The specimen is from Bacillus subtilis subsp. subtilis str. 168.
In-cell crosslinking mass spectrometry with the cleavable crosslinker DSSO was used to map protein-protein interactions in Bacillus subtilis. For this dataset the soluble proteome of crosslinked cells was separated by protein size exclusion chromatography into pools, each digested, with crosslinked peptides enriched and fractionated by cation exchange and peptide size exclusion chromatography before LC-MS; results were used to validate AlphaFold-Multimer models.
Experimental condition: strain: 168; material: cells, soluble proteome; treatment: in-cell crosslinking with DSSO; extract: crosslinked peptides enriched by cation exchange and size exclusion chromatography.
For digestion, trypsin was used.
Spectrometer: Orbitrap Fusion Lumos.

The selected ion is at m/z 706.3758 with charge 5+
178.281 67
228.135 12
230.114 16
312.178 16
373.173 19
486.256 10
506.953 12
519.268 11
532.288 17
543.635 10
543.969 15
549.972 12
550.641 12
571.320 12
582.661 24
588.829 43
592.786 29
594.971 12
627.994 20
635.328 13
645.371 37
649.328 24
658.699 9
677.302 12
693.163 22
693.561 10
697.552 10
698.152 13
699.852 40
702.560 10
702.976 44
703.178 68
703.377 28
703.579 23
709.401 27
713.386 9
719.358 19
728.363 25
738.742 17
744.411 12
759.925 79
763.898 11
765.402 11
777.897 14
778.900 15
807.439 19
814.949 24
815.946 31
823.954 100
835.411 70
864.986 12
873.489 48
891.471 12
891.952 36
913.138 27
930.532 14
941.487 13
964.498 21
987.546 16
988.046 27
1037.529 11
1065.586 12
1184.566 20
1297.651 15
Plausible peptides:
1) VQVEHTITEM[Oxidation]ITGVDIVQTQILVAQGHSLHSK (prob. 0.99)
PTMs: oxidation on M10
Chemical formula: C153H255N43O50S
Share of listed intensity explained: 73%
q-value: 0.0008
Organism: Bacillus subtilis
Measured neutral mass: 3526.843 Da
Order not fixed by the main ion series: V1-Q2, V3-I7, T8-E9, A24-Q25, G26-H27, S28-K32
Identified fragments: {"b2": 228.135, "int QT": 230.114, "int TGVD": 373.173, "y14+++": 506.953, "b9++": 519.268, "y10++": 532.288, "y5": 571.320, "y16+++": 582.661, "y11++": 588.829, "b10++": 592.786, "y12++": 645.371, "b11++": 649.328, "y18+++": 658.699, "b12++": 699.852, "precursor-NH3^5": 702.976, "precursor-NH3^5 iso1": 703.178, "precursor-NH3^5 iso2": 703.377, "precursor-NH3^5 iso3": 703.579, "y13++": 709.401, "b13-H2O++": 719.358, "b13++": 728.363, "y21+++": 744.411, "y14++": 759.925, "y7": 765.402, "b14++": 777.897, "b7": 807.439, "y15-H2O++": 814.949, "y15++": 823.954, "b15++": 835.411, "y16++": 873.489, "b16++": 891.952, "b17++": 941.487, "y9": 964.498, "y18++": 987.546, "y18++ iso1": 988.046, "b9": 1037.529, "y20++": 1065.586, "b10": 1184.566, "b11": 1297.651}